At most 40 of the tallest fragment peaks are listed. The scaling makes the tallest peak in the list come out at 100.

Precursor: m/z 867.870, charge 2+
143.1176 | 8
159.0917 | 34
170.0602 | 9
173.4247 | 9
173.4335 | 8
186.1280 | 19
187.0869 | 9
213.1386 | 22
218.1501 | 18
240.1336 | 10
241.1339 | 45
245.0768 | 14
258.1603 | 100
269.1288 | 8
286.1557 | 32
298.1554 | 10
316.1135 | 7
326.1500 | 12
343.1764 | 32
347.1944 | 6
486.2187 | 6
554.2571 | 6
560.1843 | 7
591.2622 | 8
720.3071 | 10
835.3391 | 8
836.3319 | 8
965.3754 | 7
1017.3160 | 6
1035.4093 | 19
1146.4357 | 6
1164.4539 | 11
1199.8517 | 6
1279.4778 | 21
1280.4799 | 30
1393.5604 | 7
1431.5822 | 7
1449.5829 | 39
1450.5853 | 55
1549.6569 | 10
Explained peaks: 218.1501: y2 +KA | 347.1944: y3 +E | 591.2622: y5 +DE | 720.3071: y6 +E | 835.3391: y7 +D | 1035.4093: y9 +AE | 1164.4539: y10 +E | 1279.4778: y11 +D | 1449.5829: y13 +GI | 286.1557: b2 +WV | 343.1764: b3 +G | 1146.4357: y10-H2O | 1431.5822: y13-H2O | 258.1603: a2 | 245.0768: DE internal | 316.1135: DEA internal | 159.0917: W immonium | 1280.4799: y11 iso1 | 1450.5853: y13 iso1
Rank 1: WVGIDEAEDEDEEKA, almost certain, 99%
Chemical formula: C73H107N17O32; Monoisotopic mass: 1733.7268 Da; Matched intensity: 66%; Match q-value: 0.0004; Protein match: EF-hand domain-containing protein (BVRB_4g091210, A0A0J8CKR1); Protein positions: 216-230; Neutral mass: 1733.725 Da; Residues whose order the peaks leave open: W1-V2, A7-E8, D11-E12, K14-A15

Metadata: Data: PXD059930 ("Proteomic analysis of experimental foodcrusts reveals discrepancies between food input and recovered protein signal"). The digesting enzyme was trypsin. Data were collected with HCD fragmentation on Orbitrap Fusion.